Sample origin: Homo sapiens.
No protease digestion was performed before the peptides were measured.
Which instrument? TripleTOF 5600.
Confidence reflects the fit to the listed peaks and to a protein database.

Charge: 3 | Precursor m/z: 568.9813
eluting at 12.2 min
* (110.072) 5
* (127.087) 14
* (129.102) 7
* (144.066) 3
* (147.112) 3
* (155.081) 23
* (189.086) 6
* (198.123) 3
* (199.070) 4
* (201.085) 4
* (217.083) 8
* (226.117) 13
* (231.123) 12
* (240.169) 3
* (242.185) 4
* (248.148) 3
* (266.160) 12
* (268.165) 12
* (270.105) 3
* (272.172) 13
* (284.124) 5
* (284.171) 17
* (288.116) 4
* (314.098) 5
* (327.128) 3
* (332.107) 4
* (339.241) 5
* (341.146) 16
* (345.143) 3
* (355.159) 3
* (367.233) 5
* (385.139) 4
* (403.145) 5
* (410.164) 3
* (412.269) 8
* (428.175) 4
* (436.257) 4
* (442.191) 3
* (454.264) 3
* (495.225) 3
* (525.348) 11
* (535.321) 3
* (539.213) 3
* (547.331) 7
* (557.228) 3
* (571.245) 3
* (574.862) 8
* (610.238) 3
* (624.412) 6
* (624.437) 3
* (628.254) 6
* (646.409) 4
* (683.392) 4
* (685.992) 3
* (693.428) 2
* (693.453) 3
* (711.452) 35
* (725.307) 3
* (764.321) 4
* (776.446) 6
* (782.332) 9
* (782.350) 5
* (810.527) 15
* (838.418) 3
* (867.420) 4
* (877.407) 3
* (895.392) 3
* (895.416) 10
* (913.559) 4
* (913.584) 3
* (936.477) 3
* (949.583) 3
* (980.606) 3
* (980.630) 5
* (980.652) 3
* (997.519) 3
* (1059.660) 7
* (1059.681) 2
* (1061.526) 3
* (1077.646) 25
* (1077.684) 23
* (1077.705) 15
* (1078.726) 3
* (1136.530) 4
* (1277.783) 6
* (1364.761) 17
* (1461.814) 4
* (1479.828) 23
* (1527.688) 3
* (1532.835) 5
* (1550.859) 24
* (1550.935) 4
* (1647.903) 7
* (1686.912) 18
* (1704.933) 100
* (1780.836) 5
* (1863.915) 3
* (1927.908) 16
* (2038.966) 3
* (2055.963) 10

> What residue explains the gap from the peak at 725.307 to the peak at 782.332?
It works out to 57.025, which fits glycine (G) (residue mass 57.021).

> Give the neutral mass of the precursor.
The neutral mass is 1703.922 Da, from (m/z − 1.00728) × 3.

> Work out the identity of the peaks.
{"y1": 147.112, "y2": 284.171, "y3": 412.269, "y4": 525.348, "y5": 624.412, "y6": 711.452, "y7": 810.527, "y9": 980.630, "y10": 1077.684, "y11++": 574.862, "y12": 1277.783, "y14": 1479.828, "y15": 1550.859, "y16": 1647.903, "b2": 155.081, "b3": 226.117, "b4": 341.146, "b5": 428.175, "b6": 557.228, "b7": 628.254, "b8": 725.307, "b9": 782.332, "b10": 895.416, "y1-H2O": 129.102, "y2-H2O": 266.160, "y6-H2O": 693.453, "y10-H2O": 1059.660, "y14-H2O": 1461.814, "y15-H2O": 1532.835, "b5-H2O": 410.164, "b6-H2O": 539.213, "b7-H2O": 610.238, "b9-H2O": 764.321, "b10-H2O": 877.407, "a2": 127.087, "a3": 198.123, "a10": 867.420, "precursor": 1704.933, "internal-EA": 201.085, "internal-IK": 242.185, "internal-PGL": 268.165, "internal-PAD": 284.124, "internal-DSE-H2O": 314.098, "internal-DSE": 332.107, "internal-EAPG": 355.159, "internal-PGLV": 367.233, "internal-ADSE": 403.145, "internal-PGLVS": 454.264, "imm H": 110.072}

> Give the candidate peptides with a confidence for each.
1. GPADSEAPGLVSVIKHK - 0.99
Probably co-isolated: DTQFVRFDSDAASQRM(ox)EPR, charge 4, m/z 568.77; its peaks: b2 217.083, y2 272.172, b3 345.143, y15 1780.836, y16 1927.908, y17 2055.963